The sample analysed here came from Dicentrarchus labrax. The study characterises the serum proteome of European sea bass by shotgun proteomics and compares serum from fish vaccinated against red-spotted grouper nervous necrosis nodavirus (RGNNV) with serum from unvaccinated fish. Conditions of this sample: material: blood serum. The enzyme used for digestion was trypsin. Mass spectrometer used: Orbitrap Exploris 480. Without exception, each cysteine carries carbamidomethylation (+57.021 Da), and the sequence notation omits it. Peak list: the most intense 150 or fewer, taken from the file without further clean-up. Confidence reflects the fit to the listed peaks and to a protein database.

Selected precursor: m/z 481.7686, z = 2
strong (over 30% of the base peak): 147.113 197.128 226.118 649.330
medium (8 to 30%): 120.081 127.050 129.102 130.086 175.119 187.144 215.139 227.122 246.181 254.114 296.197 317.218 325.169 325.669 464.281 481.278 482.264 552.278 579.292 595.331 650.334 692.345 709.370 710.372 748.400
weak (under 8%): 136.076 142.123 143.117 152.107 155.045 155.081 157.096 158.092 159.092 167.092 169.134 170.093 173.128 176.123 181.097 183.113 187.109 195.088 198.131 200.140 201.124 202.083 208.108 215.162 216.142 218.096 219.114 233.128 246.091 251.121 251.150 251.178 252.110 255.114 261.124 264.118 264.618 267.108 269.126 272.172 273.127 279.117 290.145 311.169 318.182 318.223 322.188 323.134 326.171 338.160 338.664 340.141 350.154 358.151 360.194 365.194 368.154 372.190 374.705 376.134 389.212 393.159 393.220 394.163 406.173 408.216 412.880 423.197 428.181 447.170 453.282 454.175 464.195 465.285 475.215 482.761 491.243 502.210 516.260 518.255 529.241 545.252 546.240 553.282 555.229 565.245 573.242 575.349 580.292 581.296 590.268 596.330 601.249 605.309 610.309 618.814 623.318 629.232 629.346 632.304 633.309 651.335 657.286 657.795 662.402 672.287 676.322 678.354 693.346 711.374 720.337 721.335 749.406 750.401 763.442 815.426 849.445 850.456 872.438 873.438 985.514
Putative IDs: {"LTVPYVDR": "confident"}
Modifications: none; Share of listed intensity explained: 36%; Backbone bonds with an ion: 7 of 7; Observed mass: 961.523 Da; Order not shown by the fragments: none
What each peak is:
649.330: y5
197.128: b2-H2O
325.169: y5(2+)
650.334: y5+i
175.119: y1
215.139: b2
748.400: y6
552.278: y4
187.144: a2
296.197: b3-H2O
325.669: y5(2+)+i
136.076: immonium Y
849.445: y7
749.406: y6+i
389.212: y3
651.335: y5+2i
632.304: y5-NH3
553.282: y4+i
374.705: y6(2+)
158.092: y1-NH3
198.131: b2-H2O+i
176.123: y1+i
326.171: y5(2+)+2i
360.194: VPY internal
633.309: y5-NH3+i
216.142: b2+i
475.215: PYVD internal
372.190: y3-NH3
290.145: y2